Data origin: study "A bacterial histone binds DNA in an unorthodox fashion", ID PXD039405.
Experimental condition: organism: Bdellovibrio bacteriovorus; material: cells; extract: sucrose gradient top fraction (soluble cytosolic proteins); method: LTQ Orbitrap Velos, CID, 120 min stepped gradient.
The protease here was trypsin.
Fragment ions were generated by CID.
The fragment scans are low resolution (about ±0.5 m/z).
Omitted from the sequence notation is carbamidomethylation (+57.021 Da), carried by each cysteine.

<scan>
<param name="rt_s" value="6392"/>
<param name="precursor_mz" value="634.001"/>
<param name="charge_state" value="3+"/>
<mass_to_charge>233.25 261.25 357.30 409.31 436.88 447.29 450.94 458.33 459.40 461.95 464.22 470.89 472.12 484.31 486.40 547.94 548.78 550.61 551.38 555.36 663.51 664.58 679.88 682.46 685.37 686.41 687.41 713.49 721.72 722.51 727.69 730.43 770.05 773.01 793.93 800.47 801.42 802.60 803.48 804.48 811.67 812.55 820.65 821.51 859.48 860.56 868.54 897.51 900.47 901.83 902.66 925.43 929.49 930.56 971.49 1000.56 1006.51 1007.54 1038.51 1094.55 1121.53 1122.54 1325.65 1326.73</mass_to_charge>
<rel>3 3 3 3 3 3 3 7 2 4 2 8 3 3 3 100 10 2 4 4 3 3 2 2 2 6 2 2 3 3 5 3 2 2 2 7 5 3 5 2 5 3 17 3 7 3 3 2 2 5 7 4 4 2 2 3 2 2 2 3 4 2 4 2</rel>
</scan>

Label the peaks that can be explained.
357.30 is y3, 458.33 is y4, 686.41 is y6, 800.47 is y7, 929.49 is y8, 1000.56 is y9, 1325.65 is y12, 663.51 is y12++, 820.65 is y14++, 261.25 is b2, 447.29 is b3, 900.47 is b7, 971.49 is b8, 486.40 is b8++, 555.36 is y5-H2O, 459.40 is y4 isotope, 687.41 is y6 isotope, 930.56 is y8 isotope, 1326.73 is y12 isotope

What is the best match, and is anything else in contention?
PYWKPEVAENLDTPLK, 99%

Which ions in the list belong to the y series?
y3, y4, y6, y7, y8, y9, y12 and y14.

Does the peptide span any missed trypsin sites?
Zero.